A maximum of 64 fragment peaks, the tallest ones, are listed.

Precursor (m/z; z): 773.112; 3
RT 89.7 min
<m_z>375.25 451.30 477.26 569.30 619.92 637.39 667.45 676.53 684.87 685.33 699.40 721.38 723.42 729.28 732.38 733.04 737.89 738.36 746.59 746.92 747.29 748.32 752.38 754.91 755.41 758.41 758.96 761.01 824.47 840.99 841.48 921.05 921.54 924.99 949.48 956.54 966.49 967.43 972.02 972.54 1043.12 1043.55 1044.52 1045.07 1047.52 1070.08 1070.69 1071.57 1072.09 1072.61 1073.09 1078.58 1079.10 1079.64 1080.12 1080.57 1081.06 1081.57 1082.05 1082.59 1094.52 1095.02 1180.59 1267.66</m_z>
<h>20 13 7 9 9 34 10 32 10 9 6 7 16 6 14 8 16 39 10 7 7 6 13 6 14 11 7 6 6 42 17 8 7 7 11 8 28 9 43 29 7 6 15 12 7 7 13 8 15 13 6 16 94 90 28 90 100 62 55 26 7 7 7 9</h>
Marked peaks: 972.02 -> b12²⁺; 840.99 -> b10²⁺; 637.39 -> y5; 375.25 -> y3; 1072.09 -> b14²⁺; 752.38 -> y6; 949.48 -> b6; 684.87 -> y9²⁺; 956.54 -> y14²⁺; 921.54 -> a6; 721.38 -> b4
What it could be:
#1 [TMTpro]-TTLTVEALK[TMTpro]DFDLSR	0.70

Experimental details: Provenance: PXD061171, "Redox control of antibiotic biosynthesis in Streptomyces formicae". Sample from Streptomyces formicae. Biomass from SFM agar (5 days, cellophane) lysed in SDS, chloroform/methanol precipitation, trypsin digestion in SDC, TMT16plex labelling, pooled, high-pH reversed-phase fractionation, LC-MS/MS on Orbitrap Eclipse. The sample: material: whole-cell biomass; medium: SFM agar; time: 5 days growth. Digestion enzyme: trypsin. The peptide ions were fragmented by CID; the mass spectrometer was Orbitrap Eclipse. Expect fragment mass errors of up to 0.5 m/z.